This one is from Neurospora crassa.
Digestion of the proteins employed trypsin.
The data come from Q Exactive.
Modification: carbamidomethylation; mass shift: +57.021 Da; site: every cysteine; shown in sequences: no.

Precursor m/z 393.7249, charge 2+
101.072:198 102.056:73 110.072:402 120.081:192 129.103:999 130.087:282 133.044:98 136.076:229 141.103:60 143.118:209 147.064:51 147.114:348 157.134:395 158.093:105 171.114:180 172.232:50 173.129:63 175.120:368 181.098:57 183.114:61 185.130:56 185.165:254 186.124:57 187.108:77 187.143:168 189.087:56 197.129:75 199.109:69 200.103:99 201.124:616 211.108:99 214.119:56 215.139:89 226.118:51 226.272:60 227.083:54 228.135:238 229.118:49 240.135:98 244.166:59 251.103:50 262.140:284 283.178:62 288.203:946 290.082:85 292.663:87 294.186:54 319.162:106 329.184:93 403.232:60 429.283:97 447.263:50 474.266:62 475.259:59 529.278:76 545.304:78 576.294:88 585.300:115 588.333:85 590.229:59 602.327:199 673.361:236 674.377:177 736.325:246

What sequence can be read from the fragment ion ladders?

The precursor's neutral mass is 785.435 Da, given m/z 393.7249 and charge 2+.

Stepping through the y ions from the C-terminus, beginning from water plus a proton (19.018):
y1 175.120: +156.102 = R
y2 288.203: +113.083 = L/I
y3 403.232: +115.029 = D
y4 474.266: +71.034 = A
y5 602.327: +128.061 = Q
y6 673.361: +71.034 = A
What remains between the final y ion and the whole peptide (MH+)? 113.08 = L/I

The spectrum matches LAQADLR, whose calculated mass is 785.440 Da. The steps do not tell L from I, so the letters chosen there are not shown by the ladders.

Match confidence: 99%
Peak assignments: 175.120 y1+; 288.203 y2+; 403.232 y3+; 474.266 y4+; 602.327 y5+; 673.361 y6+; 185.130 b2+; 158.093 y1-NH3+; 585.300 y5-NH3+; 292.663 y5-H2O++; 157.134 a2+; 101.072 Q immonium